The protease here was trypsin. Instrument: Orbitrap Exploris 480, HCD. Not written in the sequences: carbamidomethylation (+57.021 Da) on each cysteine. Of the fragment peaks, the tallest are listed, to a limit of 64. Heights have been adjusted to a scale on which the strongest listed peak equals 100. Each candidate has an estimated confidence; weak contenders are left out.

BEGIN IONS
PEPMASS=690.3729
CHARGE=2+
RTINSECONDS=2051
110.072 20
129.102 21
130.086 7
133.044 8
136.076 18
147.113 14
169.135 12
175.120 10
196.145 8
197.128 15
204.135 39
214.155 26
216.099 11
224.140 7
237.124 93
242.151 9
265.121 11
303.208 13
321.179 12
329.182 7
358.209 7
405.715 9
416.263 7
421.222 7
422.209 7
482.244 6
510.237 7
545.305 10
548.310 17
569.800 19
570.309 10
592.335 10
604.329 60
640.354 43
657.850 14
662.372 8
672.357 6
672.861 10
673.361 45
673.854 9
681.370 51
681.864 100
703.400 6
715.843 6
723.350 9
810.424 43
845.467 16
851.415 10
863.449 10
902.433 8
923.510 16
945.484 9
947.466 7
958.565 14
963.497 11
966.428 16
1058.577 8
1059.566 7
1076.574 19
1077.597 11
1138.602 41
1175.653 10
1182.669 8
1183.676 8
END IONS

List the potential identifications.
QISQLHQEIQR
Posterior probability: 99%
Other contenders: none

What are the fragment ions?
- 110.072: immonium H
- 175.120: y1
- 214.155: a2
- 224.140: b2-H2O
- 242.151: b2
- 329.182: b3
- 405.715: y6 2+
- 416.263: y3
- 545.305: y4
- 569.800: y9 2+
- 673.361: y5
- 681.370: precursor-H2O 2+
- 681.864: precursor-NH3 2+
- 810.424: y6
- 923.510: y7
- 947.466: b8-NH3
- 1059.566: b9-H2O
- 1138.602: y9

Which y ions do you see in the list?
y1, y3, y4, y5, y6, y7 and y9.